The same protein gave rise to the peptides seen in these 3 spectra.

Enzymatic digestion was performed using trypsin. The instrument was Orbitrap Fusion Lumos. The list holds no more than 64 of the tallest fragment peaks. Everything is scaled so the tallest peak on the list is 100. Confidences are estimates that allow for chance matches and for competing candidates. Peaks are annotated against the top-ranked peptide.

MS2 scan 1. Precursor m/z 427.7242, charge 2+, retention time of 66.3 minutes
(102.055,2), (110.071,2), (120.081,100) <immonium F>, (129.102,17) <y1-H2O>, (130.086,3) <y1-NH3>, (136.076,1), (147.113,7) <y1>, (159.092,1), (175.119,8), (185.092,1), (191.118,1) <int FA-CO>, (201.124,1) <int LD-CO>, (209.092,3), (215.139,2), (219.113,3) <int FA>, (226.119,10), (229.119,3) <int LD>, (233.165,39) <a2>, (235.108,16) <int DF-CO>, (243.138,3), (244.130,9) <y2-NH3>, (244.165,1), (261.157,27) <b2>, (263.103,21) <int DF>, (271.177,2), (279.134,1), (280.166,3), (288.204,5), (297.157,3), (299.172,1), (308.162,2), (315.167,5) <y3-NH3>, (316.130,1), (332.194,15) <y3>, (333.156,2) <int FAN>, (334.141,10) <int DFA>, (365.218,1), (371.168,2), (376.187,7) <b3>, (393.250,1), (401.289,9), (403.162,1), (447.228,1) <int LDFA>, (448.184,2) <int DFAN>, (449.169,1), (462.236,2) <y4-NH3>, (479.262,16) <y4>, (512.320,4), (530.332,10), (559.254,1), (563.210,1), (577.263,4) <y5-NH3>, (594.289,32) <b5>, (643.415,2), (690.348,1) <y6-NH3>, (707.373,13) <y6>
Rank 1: FLDFANK - secure

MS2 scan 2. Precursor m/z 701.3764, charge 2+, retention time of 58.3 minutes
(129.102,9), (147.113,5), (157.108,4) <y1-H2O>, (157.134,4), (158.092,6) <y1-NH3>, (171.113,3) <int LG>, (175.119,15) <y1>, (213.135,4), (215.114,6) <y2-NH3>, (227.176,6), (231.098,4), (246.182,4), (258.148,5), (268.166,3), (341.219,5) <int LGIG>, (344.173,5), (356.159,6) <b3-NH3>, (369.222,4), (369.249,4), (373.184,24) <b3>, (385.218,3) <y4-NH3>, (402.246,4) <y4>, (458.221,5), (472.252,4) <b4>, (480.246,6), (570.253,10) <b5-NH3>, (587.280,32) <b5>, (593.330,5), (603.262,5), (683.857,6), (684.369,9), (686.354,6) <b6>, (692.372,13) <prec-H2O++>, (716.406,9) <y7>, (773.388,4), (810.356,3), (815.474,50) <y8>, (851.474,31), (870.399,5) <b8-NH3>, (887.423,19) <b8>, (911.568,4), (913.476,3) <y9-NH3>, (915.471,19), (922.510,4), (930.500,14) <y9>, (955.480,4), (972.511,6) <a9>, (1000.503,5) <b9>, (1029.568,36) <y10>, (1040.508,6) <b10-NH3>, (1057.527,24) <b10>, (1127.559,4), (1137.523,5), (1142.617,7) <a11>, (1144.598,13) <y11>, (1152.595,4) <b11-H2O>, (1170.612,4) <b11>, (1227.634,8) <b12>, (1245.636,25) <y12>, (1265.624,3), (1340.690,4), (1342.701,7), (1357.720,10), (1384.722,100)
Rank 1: RTDVDVSNLGIGR - secure

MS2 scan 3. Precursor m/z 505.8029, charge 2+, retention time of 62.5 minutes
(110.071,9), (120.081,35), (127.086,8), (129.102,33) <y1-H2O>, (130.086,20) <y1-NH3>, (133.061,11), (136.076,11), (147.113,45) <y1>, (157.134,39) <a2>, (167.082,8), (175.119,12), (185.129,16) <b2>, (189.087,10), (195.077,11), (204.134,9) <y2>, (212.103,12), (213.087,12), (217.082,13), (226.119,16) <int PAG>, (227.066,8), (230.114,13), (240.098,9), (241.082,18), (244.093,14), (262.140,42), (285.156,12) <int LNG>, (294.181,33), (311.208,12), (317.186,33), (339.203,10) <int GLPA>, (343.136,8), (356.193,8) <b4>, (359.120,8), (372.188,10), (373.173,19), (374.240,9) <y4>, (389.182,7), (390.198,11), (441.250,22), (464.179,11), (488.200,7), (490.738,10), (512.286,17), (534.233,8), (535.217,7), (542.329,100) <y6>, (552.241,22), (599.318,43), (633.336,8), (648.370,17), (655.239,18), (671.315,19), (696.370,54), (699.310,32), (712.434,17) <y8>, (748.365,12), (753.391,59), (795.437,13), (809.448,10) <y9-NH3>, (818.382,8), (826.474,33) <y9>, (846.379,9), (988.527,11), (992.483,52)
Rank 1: ALNGLPAGIGK - secure

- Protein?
  Cytosol aminopeptidase (g.23098, A0A1B6G7K8, Cuerna arida).

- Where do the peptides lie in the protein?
  ALNGLPAGIGK (64-74), FLDFANK (421-427), RTDVDVSNLGIGR (431-443).

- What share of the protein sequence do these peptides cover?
  Coverage: 31 of 524 residues, 6%.